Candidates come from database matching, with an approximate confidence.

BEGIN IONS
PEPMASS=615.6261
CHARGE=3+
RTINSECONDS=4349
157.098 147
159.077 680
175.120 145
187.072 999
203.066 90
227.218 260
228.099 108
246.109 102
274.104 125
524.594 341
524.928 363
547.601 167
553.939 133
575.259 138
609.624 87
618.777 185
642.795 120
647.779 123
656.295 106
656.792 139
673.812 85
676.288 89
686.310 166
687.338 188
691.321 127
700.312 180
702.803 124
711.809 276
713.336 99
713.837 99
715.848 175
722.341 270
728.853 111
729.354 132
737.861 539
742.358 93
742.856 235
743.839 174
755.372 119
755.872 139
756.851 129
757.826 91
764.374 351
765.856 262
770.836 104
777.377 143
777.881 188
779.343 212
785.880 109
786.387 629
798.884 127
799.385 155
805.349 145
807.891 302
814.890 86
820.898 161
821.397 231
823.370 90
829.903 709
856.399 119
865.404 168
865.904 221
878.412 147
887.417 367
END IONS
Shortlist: unassigned

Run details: The biological source of the sample is Danio rerio. The enzyme used for digestion was trypsin. Frag. method: HCD.